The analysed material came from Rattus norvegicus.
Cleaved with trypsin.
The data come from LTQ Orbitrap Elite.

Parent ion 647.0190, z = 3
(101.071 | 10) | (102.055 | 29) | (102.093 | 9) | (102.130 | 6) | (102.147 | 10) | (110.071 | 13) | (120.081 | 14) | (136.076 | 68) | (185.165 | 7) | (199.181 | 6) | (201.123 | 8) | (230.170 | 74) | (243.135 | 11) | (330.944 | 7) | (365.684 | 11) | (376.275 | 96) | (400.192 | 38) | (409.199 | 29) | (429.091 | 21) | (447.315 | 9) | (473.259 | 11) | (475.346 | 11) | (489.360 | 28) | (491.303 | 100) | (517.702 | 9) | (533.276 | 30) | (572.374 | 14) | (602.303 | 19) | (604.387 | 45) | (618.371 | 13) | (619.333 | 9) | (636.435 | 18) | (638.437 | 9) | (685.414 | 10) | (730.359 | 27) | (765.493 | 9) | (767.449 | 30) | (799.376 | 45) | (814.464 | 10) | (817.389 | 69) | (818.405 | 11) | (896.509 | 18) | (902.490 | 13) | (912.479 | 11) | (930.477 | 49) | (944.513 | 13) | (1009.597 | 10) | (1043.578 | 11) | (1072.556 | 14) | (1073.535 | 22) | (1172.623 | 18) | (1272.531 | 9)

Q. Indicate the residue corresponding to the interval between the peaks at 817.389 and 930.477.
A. Peak-to-peak difference 113.088; matches leucine or isoleucine (L/I), residue mass 113.084.

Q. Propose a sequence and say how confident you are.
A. [TMT6plex]-ENEQSLLEYLDK[TMT6plex]
Assignment confidence: confident

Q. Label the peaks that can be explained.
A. y2 (491.303), y1 (376.275), intact tag (230.170), b5 (817.389), imm Y (136.076), b6 (930.477), y3 (604.387), b5-18 (799.376), y4 (767.449), imm E (102.055), b4 (730.359), b3 (602.303), b8 (1172.623), y5 (896.509), internal-LE (243.135), b7 (1043.578), b6-18 (912.479), b2 (473.259), imm Q (101.071), internal-SL (201.123)

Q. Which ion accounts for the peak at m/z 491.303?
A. The ion y2 accounts for m/z 491.303: the last 2 residues (DK), charge 1+.

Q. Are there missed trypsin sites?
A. None.

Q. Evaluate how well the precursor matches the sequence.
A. Error 0.0 ppm vs. calculated m/z 647.0190.

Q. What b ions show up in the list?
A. b2, b3, b4, b5, b6, b7 and b8.